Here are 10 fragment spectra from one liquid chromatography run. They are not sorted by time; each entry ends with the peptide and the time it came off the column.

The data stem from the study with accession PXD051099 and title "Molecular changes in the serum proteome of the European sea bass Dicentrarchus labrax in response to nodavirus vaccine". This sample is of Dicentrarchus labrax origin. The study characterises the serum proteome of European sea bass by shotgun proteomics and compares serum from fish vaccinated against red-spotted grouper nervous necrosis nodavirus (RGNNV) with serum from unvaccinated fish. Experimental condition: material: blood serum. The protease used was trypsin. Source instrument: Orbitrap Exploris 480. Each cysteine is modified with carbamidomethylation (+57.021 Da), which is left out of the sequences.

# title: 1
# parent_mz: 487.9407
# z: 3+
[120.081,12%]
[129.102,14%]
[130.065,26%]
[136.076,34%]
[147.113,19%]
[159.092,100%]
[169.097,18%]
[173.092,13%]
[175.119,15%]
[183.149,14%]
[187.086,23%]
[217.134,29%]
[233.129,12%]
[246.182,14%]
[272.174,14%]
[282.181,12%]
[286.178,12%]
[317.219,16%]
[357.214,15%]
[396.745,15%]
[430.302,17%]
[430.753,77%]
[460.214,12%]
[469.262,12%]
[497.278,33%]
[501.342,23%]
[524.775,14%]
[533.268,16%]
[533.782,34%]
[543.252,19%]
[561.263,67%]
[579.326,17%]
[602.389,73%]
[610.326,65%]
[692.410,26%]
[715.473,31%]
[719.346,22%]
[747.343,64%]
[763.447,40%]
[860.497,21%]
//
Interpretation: RESSTWLTALAVK
P(correct): 99%
Alternative assignments: none
Fragment assignments:
y1: 147.113
y2: 246.182
y3: 317.219
y4: 430.302
y5: 501.342
y6: 602.389
y7: 715.473
b4: 460.214
b5: 561.263
b6: 747.343
y1-H2O: 129.102
b5-H2O: 543.252
a5: 533.268
a6: 719.346
internal TA: 173.092
internal LTA: 286.178
internal TALA: 357.214
imm. W: 159.092
Probable co-eluting peptide: LPALQYLR (2+), giving y1 175.119, b3 282.181, y4 579.326, y5 692.410, y6 763.447, y7 860.497
RT: 59.4 min

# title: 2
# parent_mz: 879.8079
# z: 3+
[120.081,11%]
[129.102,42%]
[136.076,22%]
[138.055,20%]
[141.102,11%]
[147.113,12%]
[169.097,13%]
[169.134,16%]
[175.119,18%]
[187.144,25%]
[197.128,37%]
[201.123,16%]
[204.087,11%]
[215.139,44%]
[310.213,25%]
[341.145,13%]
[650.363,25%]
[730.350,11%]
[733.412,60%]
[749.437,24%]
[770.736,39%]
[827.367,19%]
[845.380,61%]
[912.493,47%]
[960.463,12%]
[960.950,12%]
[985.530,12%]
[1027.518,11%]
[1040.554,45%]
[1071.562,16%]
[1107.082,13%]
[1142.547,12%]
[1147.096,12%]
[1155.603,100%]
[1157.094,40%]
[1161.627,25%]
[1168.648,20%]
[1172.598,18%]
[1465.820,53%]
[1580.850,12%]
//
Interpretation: LTIPAGDFNKDPSIKQYVYLQAR
P(correct): 99%
Alternative assignments: none
Fragment assignments:
y1: 175.119
y5: 650.363
y6: 749.437
y7: 912.493
y8: 1040.554
y9: 1168.648
y12: 1465.820
y12^2: 733.412
y13: 1580.850
y16^2: 985.530
y18^2: 1071.562
y19^2: 1107.082
y20^2: 1155.603
y20^3: 770.736
b2: 215.139
b11: 1172.598
y20-NH3^2: 1147.096
b2-H2O: 197.128
b3-H2O: 310.213
a2: 187.144
internal PA-CO: 141.102
internal PA: 169.097
internal SI: 201.123
internal PAGD: 341.145
imm. F: 120.081
imm. Y: 136.076
RT: 68.4 min

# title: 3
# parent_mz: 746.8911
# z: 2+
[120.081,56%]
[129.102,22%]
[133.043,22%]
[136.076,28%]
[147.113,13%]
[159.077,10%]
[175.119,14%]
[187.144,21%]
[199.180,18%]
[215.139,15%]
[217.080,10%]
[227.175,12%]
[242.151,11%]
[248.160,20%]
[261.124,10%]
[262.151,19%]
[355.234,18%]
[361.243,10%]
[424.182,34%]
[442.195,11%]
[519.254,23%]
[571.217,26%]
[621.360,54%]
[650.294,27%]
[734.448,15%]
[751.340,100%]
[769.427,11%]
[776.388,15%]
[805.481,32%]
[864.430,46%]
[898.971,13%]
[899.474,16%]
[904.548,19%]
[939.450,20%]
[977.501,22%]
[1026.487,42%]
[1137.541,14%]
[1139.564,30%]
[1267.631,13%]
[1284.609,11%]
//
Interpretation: [Gln->pyro-Glu]-QASATM[Oxidation]VALPYITK
P(correct): 99%
Alternative assignments: none
Fragment assignments:
y1: 147.113
y2: 248.160
y3: 361.243
y5: 621.360
y6: 734.448
y7: 805.481
y8: 904.548
b5: 442.195
y1-H2O: 129.102
b5-H2O: 424.182
b6-H2O: 571.217
imm. Y: 136.076
Probable co-eluting peptide: ILQLSYSLNSEAR (2+), giving y1 175.119, b2 227.175, b3 355.234, y7 776.388, y8 939.450, y9 1026.487, y10 1139.564, y11 1267.631
RT: 82.2 min

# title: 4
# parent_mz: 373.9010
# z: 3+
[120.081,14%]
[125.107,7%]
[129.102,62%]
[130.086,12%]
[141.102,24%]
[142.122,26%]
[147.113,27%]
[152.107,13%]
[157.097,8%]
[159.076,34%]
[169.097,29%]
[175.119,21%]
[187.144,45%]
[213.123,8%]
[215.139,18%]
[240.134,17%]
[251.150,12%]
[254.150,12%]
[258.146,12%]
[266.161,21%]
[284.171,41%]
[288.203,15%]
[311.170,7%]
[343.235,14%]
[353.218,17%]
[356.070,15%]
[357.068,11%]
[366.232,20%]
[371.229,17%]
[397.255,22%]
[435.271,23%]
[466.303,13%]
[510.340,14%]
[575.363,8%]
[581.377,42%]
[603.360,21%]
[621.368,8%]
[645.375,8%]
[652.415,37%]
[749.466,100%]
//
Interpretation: LTGVPAALLHK
P(correct): 99%
Alternative assignments: none
Fragment assignments:
y1: 147.113
y2: 284.171
y3: 397.255
y4: 510.340
y5: 581.377
y6: 652.415
y7: 749.466
b2: 215.139
b4: 371.229
y1-H2O: 129.102
y1-NH3: 130.086
y2-H2O: 266.161
b3-H2O: 254.150
b4-H2O: 353.218
a2: 187.144
a4: 343.235
internal PA-CO: 141.102
internal GV: 157.097
internal TG: 159.076
internal PA: 169.097
internal PAA: 240.134
internal LH: 251.150
internal TGV: 258.146
internal ALLH: 435.271
internal PAALL: 466.303
internal PAALLH: 603.360
RT: 44.3 min

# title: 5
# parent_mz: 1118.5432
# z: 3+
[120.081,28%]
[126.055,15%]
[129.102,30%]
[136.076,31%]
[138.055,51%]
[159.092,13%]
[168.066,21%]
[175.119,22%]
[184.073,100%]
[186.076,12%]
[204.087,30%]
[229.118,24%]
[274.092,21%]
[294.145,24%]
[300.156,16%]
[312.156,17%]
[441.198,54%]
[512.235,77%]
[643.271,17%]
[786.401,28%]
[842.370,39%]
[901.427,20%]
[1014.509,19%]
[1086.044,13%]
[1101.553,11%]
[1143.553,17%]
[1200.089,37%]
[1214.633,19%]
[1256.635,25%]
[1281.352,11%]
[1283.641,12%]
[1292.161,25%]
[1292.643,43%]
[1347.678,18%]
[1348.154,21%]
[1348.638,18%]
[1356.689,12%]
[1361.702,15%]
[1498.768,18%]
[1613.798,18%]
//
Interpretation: [Gln->pyro-Glu]-QTVEAMQAILDDLTIDDHFSIIDFNHNVR
P(correct): 99%
Alternative assignments: none
Fragment assignments:
y1: 175.119
y6: 786.401
y7: 901.427
y8: 1014.509
y10: 1214.633
y11: 1361.702
y12: 1498.768
y13: 1613.798
y18^2: 1086.044
y19^2: 1143.553
y20^2: 1200.089
y21^2: 1256.635
y22^2: 1292.161
b3: 312.156
b4: 441.198
b5: 512.235
b6: 643.271
b8: 842.370
y22-NH3^2: 1283.641
y23-NH3^2: 1347.678
b3-H2O: 294.145
internal VE: 229.118
internal VEA: 300.156
imm. F: 120.081
RT: 99.6 min

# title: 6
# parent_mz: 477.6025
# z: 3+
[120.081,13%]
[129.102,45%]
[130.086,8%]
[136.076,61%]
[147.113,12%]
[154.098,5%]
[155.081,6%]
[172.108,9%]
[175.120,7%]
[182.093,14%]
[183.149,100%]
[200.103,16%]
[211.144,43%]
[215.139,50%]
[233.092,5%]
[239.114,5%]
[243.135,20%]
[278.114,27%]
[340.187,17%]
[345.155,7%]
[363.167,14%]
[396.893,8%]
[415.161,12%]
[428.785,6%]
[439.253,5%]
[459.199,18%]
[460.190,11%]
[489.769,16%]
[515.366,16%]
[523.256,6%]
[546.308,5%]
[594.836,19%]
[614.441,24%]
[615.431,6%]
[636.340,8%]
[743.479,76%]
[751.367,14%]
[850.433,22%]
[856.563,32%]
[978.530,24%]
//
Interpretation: LEPIKVDLSGTMK
P(correct): 99%
Alternative assignments: none
Fragment assignments:
y1: 147.113
y5: 523.256
y6: 636.340
y7: 751.367
y8: 850.433
y9: 978.530
y9^2: 489.769
y10^2: 546.308
y11^2: 594.836
y11^3: 396.893
b2: 243.135
b3: 340.187
y1-H2O: 129.102
y1-NH3: 130.086
a2: 215.139
RT: 54.5 min

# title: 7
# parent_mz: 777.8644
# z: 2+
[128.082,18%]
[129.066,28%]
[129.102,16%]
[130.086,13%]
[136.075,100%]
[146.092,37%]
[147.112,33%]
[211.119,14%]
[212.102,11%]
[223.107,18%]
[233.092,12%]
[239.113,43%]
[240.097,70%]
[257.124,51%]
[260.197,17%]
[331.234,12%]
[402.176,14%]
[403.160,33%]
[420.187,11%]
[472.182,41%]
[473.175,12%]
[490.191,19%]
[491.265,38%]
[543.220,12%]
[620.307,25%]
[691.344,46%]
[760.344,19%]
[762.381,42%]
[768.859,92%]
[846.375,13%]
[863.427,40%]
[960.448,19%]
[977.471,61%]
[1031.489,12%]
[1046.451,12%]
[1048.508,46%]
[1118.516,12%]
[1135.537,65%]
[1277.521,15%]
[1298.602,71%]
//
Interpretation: QQYSANTAAECAIK
P(correct): 99%
Alternative assignments: none
Fragment assignments:
y1: 147.112
y2: 260.197
y3: 331.234
y4: 491.265
y5: 620.307
y6: 691.344
y7: 762.381
y8: 863.427
y9: 977.471
y10: 1048.508
y11: 1135.537
y12: 1298.602
b2: 257.124
b3: 420.187
y1-H2O: 129.102
y1-NH3: 130.086
y9-NH3: 960.448
y10-NH3: 1031.489
y11-NH3: 1118.516
b2-H2O: 239.113
b2-NH3: 240.097
b3-H2O: 402.176
b3-NH3: 403.160
b4-NH3: 490.191
b8-H2O: 846.375
b10-H2O: 1046.451
b12-H2O: 1277.521
precursor-H2O^2: 768.859
imm. Y: 136.075
RT: 32.0 min

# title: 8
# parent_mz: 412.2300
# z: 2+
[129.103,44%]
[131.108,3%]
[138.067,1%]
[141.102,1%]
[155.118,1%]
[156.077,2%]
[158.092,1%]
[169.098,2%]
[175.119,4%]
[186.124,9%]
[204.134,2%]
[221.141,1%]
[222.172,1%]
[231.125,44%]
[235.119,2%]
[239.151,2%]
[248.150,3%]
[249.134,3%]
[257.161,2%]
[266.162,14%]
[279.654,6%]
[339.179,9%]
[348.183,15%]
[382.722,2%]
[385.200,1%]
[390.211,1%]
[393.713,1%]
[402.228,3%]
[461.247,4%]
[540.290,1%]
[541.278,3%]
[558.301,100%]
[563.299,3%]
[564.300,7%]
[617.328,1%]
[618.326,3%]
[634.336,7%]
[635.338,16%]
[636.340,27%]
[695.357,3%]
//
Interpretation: KHPASAGR
P(correct): 99%
Alternative assignments: none
Fragment assignments:
y1: 175.119
y4: 390.211
y5: 461.247
y5^2: 231.125
y6: 558.301
y6^2: 279.654
y7: 695.357
y7^2: 348.183
b2: 266.162
y1-NH3: 158.092
y6-H2O: 540.290
y6-NH3: 541.278
y7-H2O^2: 339.179
b2-H2O: 248.150
b2-NH3: 249.134
internal PA-CO: 141.102
internal PA: 169.098
internal HP: 235.119
RT: 12.5 min

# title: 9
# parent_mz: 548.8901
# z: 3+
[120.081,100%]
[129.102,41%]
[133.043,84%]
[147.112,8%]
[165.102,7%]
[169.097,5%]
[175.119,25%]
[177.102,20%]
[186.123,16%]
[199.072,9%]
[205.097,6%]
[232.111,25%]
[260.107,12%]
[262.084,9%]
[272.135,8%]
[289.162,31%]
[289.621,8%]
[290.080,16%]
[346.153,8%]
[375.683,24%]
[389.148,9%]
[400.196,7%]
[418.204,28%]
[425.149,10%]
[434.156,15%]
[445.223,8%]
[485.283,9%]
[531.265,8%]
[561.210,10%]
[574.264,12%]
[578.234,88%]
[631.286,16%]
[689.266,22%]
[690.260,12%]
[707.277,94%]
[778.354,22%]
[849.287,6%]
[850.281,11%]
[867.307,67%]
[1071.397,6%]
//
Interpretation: GKCVEGFCECENR
P(correct): 99%
Alternative assignments: none
Fragment assignments:
y1: 175.119
y2: 289.162
y3: 418.204
y4: 578.234
y4^2: 289.621
y5: 707.277
y6: 867.307
y6^2: 434.156
y8: 1071.397
b2: 186.123
b3: 346.153
b4: 445.223
b5: 574.264
b6: 631.286
b7: 778.354
y2-NH3: 272.135
y3-H2O: 400.196
y4-NH3: 561.210
y5-H2O: 689.266
y6-NH3: 850.281
y6-H2O^2: 425.149
b2-NH3: 169.097
internal GF-CO: 177.102
internal GF: 205.097
internal CV-CO: 232.111
internal CV: 260.107
internal CE-CO: 262.084
internal CE: 290.080
internal CVE: 389.148
imm. F: 120.081
imm. C(cam): 133.043
RT: 22.7 min

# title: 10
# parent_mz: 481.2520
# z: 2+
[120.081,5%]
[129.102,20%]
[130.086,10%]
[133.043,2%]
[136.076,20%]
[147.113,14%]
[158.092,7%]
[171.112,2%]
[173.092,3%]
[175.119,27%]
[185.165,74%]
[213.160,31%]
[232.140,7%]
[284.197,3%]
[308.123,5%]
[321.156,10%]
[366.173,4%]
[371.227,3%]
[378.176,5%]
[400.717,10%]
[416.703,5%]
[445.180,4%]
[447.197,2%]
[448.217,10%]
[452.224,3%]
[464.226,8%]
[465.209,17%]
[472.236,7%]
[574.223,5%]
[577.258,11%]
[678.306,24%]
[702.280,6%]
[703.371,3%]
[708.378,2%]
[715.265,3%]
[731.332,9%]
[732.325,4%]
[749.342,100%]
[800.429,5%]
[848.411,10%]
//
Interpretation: LVATESEGR
P(correct): 99%
Alternative assignments: none
Fragment assignments:
y1: 175.119
y2: 232.140
y4: 448.217
y5: 577.258
y6: 678.306
y7: 749.342
y8: 848.411
b2: 213.160
b3: 284.197
y1-NH3: 158.092
y7-H2O: 731.332
y7-H2O^2: 366.173
a2: 185.165
internal VA: 171.112
internal AT: 173.092
RT: 18.2 min